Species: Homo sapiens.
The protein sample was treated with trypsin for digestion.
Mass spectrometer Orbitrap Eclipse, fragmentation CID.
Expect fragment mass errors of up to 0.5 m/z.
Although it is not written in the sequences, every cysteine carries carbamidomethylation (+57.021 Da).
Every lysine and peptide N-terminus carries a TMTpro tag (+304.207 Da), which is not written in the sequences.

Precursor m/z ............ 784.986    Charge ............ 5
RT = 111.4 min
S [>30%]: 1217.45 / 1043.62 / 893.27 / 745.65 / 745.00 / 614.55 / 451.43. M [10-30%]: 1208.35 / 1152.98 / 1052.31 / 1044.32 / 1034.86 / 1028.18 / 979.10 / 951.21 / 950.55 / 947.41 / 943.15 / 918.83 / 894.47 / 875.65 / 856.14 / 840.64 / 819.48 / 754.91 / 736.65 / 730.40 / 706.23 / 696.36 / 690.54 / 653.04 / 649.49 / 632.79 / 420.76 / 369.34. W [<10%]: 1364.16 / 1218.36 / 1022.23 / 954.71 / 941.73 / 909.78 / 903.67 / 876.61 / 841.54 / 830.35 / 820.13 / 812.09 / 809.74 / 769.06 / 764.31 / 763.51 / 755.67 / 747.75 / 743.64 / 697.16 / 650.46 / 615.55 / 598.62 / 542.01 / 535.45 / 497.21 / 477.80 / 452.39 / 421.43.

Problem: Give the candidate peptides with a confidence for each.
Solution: KPEDWDEEM[Oxidation]DGEW[Dioxidation]EPPVIQNPEYK
Est. probability: 90%

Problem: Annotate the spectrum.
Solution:
451.43  y1
614.55  y2
743.64  y3
840.64  y4
954.71  y5
477.80  y5^2
542.01  y6^2
598.62  y7^2
745.00  y10^2
809.74  y11^2
918.83  y12^2
369.34  b1^2
690.54  b6^2
819.48  b8^2
893.27  b9^2
950.55  b10^2
979.10  b11^2
1043.62  b12^2
1152.98  b13^2
1217.45  b14^2
909.78  y12-H2O^2
1034.86  b12-H2O^2
1208.35  b14-H2O^2
452.39  y1 isotope
615.55  y2 isotope
841.54  y4 isotope

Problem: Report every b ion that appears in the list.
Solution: b1, b6, b8, b9, b10, b11, b12, b13 and b14.

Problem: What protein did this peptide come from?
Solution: Calreticulin (CALR, P27797), residues 249 to 272.

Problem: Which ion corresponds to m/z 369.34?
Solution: For m/z 369.34, the assignment is b1^2: the first residue (K), charge 2+.